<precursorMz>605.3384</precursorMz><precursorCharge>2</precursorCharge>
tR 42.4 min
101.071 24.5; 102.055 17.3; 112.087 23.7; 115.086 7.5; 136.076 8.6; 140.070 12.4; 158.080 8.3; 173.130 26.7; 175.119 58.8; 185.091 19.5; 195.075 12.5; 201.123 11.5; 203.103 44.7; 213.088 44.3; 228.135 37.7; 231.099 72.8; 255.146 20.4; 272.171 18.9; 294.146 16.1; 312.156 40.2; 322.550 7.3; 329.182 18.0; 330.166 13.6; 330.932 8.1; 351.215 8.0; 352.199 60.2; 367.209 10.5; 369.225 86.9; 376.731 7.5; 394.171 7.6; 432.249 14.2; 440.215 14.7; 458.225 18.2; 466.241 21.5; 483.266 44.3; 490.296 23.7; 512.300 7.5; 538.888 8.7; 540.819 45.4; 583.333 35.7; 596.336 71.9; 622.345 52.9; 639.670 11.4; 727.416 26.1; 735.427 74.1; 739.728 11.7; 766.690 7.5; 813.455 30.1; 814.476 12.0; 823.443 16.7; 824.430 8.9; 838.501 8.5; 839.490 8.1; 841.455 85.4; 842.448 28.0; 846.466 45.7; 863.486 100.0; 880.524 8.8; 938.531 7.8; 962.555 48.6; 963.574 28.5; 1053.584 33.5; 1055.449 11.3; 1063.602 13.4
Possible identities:
  ETVQLRNPPR, near certain
Elemental formula: C51H88N18O16
Bond coverage: 8 of 9
Protein match: Serine/threonine-protein kinase 4 (STK4, Q13043)
Location: 2-11
Protein's organism: Homo sapiens
Neutral mass: 1208.662 Da
Order not fixed by the main ion series: L5-R6
Fragment assignments: 175.119 (y1), 272.171 (y2), 369.225 (y3), 483.266 (y4), 376.731 (y6^2), 490.296 (y8^2), 540.819 (y9^2), 231.099 (b2), 330.166 (b3), 458.225 (b4), 727.416 (b6), 841.455 (b7), 255.146 (y2-17), 351.215 (y3-18), 352.199 (y3-17), 466.241 (y4-17), 622.345 (y5-17), 735.427 (y6-17), 863.486 (y7-17), 432.249 (y7-17^2), 962.555 (y8-17), 1063.602 (y9-17), 213.088 (b2-18), 312.156 (b3-18), 440.215 (b4-18), 823.443 (b7-18), 824.430 (b7-17), 102.055 (a1), 203.103 (a2), 813.455 (a7), 596.336 (precursor-18^2), 173.130 (internal TV-28), 201.123 (internal TV), 228.135 (internal VQ), 329.182 (internal TVQ), 101.071 (Q immonium), 112.087 (R-17 immonium)

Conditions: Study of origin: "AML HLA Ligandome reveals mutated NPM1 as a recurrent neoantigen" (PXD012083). This sample is of Homo sapiens origin. Note that the peptides were measured with no protease digestion. Ions fragmented via HCD.